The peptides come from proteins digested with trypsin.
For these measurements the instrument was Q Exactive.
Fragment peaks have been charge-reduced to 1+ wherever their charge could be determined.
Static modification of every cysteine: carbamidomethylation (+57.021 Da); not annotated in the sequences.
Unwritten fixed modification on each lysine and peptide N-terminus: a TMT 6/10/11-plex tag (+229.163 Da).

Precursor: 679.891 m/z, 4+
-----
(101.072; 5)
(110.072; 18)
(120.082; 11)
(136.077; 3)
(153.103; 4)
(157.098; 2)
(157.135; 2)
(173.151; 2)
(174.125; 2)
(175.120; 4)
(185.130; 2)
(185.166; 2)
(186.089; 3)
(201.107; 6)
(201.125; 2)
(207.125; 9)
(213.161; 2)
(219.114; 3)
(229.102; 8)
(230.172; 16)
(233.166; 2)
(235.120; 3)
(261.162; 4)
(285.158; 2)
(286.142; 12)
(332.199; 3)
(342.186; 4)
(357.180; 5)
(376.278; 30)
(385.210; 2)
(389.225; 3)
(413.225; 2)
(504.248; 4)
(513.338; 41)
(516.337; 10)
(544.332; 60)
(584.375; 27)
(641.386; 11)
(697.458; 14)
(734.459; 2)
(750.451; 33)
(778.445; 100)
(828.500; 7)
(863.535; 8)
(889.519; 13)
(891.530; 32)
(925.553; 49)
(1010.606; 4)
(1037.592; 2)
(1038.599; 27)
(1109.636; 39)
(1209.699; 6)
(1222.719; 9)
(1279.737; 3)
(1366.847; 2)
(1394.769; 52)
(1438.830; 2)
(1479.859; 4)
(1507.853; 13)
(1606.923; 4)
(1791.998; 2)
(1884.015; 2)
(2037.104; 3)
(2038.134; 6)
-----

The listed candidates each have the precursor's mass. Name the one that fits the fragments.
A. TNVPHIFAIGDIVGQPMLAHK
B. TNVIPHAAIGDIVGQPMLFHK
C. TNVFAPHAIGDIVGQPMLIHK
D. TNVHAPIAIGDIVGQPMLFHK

A
Matches among the b and y ions: 19 for A, 4 for B, 4 for C and 3 for D.

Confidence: almost certain
Annotation: b5 (778.45), b3 (544.33), b11 (1394.77), y6 (925.55), y2 (513.34), b8 (1109.64), a5 (750.45), b6 (891.53), y1 (376.28), b7 (1038.60), y3 (584.38), imm(H) (110.07), intact tag (230.17), y4 (697.46), b12 (1507.85), int. IGD (286.14), imm(F) (120.08), b4 (641.39), a3 (516.34), int. PH-CO (207.13), b9 (1222.72), a6 (863.54), int. PM (229.10), y5 (828.50), int. PM-CO (201.11), y9 (1209.70), imm(Q) (101.07), int. AIGD (357.18), a7 (1010.61), b13 (1606.92), int. PML (342.19), int. IF (261.16), a12 (1479.86), int. IFA (332.20), int. PH (235.12), b10 (1279.74), int. GQ (186.09), int. FA (219.11), int. GDIV (385.21), int. AI (185.13), int. PMLA (413.23), int. IV (213.16), int. AI-CO (157.14), b15 (1792.00), int. VGQ (285.16), int. IF-CO (233.17), int. IV-CO (185.17), int. VG (157.10)